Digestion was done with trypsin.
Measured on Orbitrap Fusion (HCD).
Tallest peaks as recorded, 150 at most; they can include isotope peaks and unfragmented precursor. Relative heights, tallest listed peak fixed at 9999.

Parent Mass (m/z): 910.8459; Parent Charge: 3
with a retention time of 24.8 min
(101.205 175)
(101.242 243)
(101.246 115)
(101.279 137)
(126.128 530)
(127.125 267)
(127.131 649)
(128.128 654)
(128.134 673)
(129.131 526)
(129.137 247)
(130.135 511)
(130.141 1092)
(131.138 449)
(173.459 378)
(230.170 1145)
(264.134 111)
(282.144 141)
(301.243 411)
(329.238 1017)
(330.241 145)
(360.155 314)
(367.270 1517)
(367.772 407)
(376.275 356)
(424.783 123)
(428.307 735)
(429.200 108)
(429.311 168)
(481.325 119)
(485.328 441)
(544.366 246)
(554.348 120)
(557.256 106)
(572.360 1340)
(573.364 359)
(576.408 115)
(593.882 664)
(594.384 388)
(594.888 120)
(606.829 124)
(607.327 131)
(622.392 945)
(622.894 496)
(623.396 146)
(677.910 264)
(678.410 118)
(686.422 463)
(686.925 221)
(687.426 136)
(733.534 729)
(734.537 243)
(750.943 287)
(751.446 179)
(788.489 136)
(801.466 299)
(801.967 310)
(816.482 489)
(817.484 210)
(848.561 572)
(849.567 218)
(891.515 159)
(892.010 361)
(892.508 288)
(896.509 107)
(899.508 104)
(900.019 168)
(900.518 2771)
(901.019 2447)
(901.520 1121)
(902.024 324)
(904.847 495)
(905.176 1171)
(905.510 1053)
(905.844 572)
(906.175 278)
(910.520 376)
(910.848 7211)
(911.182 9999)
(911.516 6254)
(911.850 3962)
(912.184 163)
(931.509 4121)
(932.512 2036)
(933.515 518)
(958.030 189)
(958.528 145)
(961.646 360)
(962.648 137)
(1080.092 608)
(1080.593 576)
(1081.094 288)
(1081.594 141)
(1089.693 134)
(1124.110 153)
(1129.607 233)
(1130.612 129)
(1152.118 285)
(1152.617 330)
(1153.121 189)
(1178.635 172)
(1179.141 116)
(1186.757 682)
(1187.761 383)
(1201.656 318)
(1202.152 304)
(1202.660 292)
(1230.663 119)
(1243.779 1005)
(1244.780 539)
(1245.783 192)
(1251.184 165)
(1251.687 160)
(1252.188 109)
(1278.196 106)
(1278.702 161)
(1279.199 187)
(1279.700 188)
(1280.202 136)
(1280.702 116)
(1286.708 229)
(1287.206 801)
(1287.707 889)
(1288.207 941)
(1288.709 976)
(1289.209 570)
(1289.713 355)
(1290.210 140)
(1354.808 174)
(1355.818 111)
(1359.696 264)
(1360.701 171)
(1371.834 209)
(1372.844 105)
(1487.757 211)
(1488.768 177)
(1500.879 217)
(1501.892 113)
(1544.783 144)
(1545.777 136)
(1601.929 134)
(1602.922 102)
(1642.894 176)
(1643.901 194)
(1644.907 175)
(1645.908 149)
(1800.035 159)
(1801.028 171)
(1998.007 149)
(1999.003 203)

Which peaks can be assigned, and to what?
m/z 126.128: tag reporter
m/z 127.125: tag reporter
m/z 127.131: tag reporter
m/z 128.128: tag reporter
m/z 128.134: tag reporter
m/z 129.131: tag reporter
m/z 129.137: tag reporter
m/z 130.135: tag reporter
m/z 130.141: tag reporter
m/z 131.138: tag reporter
m/z 230.170: whole tag
m/z 301.243: a1
m/z 329.238: b1
m/z 330.241: b1+i
m/z 360.155: int PFD
m/z 367.270: y2(2+)
m/z 367.772: y2(2+)+i
m/z 376.275: y1
m/z 424.783: y3(2+)
m/z 428.307: b2
m/z 429.200: int PTTE
m/z 429.311: b2+i
m/z 481.325: y4(2+)
m/z 485.328: b3
m/z 544.366: a4
m/z 554.348: b4-18
m/z 557.256: int PTTEQ
m/z 572.360: b4
m/z 573.364: b4+i
m/z 593.882: y6(2+)
m/z 594.384: y6(2+)+i
m/z 594.888: y6(2+)+2i
m/z 622.392: y7(2+)
m/z 622.894: y7(2+)+i
m/z 623.396: y7(2+)+2i
m/z 677.910: y8-17(2+)
m/z 678.410: y8-17(2+)+i
m/z 686.422: y8(2+)
m/z 686.925: y8(2+)+i
m/z 687.426: y8(2+)+2i
m/z 733.534: y2
m/z 734.537: y2+i
m/z 750.943: y9(2+)
m/z 751.446: y9(2+)+i
m/z 788.489: a6
m/z 801.466: y10(2+)
m/z 801.967: y10(2+)+i
m/z 816.482: b6
m/z 817.484: b6+i
m/z 848.561: y3
m/z 849.567: y3+i
m/z 891.515: y12-18(2+)
m/z 892.010: y12-17(2+)
m/z 892.508: y12-17(2+)+i
m/z 900.518: y12(2+)
m/z 901.019: y12(2+)+i
m/z 901.520: y12(2+)+2i
m/z 902.024: y12(2+)+3i
m/z 904.847: prec-18(3+)
m/z 905.176: prec-17(3+)
m/z 905.510: prec-17(3+)+i
m/z 905.844: prec-17(3+)+2i
m/z 906.175: prec-17(3+)+3i
m/z 910.848: prec(3+)
m/z 911.182: prec(3+)+i
m/z 911.516: prec(3+)+2i
m/z 911.850: prec(3+)+3i
m/z 931.509: b7
m/z 932.512: b7+i
m/z 933.515: b7+2i
m/z 958.030: y13(2+)
m/z 958.528: y13(2+)+i
m/z 961.646: y4
m/z 962.648: y4+i
m/z 1080.092: y15(2+)
m/z 1080.593: y15(2+)+i
m/z 1081.094: y15(2+)+2i
m/z 1081.594: y15(2+)+3i
m/z 1129.607: b9
m/z 1130.612: b9+i
m/z 1152.118: y17(2+)
m/z 1152.617: y17(2+)+i
m/z 1153.121: y17(2+)+2i
m/z 1186.757: y6
m/z 1187.761: y6+i
m/z 1201.656: y18(2+)
m/z 1202.152: y18(2+)+i
m/z 1202.660: a10
m/z 1230.663: b10
m/z 1243.779: y7
m/z 1244.780: y7+i
m/z 1245.783: y7+2i
m/z 1354.808: y8-17
m/z 1355.818: y8-17+i
m/z 1359.696: b11
m/z 1360.701: b11+i
m/z 1371.834: y8
m/z 1372.844: y8+i
m/z 1487.757: b12
m/z 1488.768: b12+i
m/z 1500.879: y9
m/z 1501.892: y9+i
m/z 1544.783: b13
m/z 1545.777: b13+i
m/z 1601.929: y10
m/z 1602.922: y10+i
m/z 1800.035: y12
m/z 1801.028: y12+i
m/z 1998.007: b17
m/z 1999.003: b17+i

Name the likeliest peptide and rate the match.
[+229.1629]-VVGSPFDPTTEQGPQIDK[+229.1629]K[+229.1629], firm, 99%

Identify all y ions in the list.
y1, y2, y3, y4, y6, y7, y8, y9, y10, y12, y13, y15, y17 and y18.

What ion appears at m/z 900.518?
The identity of the m/z 900.518 peak is y12(2+): the last 12 residues (PTTEQGPQIDKK), charge 2+.

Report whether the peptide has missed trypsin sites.
1 left uncut: after K18.

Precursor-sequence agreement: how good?
Calculated m/z: 910.8476; error: -1.8 ppm.